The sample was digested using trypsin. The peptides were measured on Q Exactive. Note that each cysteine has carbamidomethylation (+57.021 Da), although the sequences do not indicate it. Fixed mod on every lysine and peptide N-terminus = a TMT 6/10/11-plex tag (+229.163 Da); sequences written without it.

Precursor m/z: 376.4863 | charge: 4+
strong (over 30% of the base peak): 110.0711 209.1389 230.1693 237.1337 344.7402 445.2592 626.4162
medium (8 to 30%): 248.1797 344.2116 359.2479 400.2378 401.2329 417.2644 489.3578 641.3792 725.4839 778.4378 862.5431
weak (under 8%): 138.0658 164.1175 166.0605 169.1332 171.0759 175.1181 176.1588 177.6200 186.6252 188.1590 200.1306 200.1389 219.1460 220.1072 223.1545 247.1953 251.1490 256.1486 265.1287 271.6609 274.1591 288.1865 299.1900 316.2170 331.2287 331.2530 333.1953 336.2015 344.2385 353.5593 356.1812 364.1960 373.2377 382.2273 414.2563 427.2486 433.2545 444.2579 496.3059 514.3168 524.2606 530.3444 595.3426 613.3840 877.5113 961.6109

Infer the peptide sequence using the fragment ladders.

The 4+ precursor ion, m/z 376.4863, has neutral mass 1501.916 Da.

From a start of water plus a proton (19.018), the y ions read from the C-terminal end:
y2 489.3578: +470.3400 = possibly K(+229.16) + L/I
y3 626.4162: +137.0584 = H
y4 725.4839: +99.0677 = V
y5 862.5431: +137.0592 = H
y6 961.6109: +99.0678 = V
MH+ exceeds the last y ion by 541.31, corresponding to unidentified residues

Starting from a proton (1.007), the b series reads from the N-terminus:
b1 344.2116: +343.2043 = N with the terminal +229.16
b2 445.2592: +101.0476 = T
b4 641.3792: +196.1200 = possibly P + V
b5 778.4378: +137.0586 = H
b6 877.5113: +99.0735 = V
Between the last b ion and the whole peptide (MH+ - H2O): 607.40 = unidentified residues

The complement of y 961.6109 lies 97.06 from b 445.2592: P

These steps get as far as NTPVHVH<470.3400>, leaving the gaps open.

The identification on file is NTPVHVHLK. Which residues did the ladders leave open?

470.3400 Da is LK(tmt), whose residues add up to 470.342.
Its calculated mass is 1501.913 Da, and the precursor gives 1501.916.

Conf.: 0.99
Annotated peaks: 489.3578 is y2+, 626.4162 is y3+, 725.4839 is y4+, 862.5431 is y5+, 288.1865 is y5+++, 961.6109 is y6+, 353.5593 is y7+++, 344.2116 is b1+, 445.2592 is b2+, 641.3792 is b4+, 778.4378 is b5+, 877.5113 is b6+, 359.2479 is y1-NH3+, 427.2486 is b2-H2O+, 316.2170 is a1+, 417.2644 is a2+, 514.3168 is a3+, 613.3840 is a4+, 209.1389 is int. VH-CO, 223.1545 is int. HL-CO, 237.1337 is int. VH, 251.1490 is int. HL, 336.2015 is int. VHV, 433.2545 is int. PVHV, 110.0711 is imm. H, 230.1693 is intact tag